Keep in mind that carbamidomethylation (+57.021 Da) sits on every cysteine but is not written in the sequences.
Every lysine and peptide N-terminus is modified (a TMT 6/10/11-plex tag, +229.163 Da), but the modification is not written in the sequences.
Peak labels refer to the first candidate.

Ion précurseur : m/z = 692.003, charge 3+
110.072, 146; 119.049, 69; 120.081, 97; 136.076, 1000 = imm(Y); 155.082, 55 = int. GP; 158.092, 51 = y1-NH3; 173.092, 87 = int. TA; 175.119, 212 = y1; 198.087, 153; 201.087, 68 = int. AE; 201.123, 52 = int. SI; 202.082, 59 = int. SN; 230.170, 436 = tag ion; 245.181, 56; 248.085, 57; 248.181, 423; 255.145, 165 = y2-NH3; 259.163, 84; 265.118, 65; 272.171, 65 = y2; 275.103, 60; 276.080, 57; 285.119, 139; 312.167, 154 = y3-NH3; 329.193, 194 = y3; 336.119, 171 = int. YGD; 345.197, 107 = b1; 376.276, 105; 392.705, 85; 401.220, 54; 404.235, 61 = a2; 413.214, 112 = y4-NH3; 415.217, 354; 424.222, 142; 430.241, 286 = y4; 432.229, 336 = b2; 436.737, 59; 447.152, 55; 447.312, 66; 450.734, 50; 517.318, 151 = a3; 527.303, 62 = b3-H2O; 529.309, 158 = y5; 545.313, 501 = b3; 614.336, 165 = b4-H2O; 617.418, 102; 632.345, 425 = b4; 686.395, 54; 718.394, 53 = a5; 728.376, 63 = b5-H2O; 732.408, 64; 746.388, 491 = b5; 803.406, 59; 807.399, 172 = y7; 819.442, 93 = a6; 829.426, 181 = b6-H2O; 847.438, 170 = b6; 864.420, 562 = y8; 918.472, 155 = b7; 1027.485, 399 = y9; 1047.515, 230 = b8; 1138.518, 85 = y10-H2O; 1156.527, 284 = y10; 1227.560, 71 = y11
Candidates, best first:
#1 DSISNTAEYGDYVTGPR | 99%
Modifications: only the fixed ones | Calculated mass: 2072.9854 Da | Explained intensity: 75% | Backbone bonds with an ion: 15 of 16 | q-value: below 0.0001 | Neutral mass: 2072.987 Da | Order not shown by the fragments: D11-Y12

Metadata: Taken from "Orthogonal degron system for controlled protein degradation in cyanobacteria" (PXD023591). Biological source: Synechococcus elongatus PCC 7942 = FACHB-805. Sample conditions: strain: PCC 7942; method: TMT labelling, nanoLC-MS/MS Q Exactive HF-X, HCD DDA; mixed conditions: uninduced, 2 h induced, 4 h induced degron system (3 replicates each). Enzyme used for proteolysis: trypsin.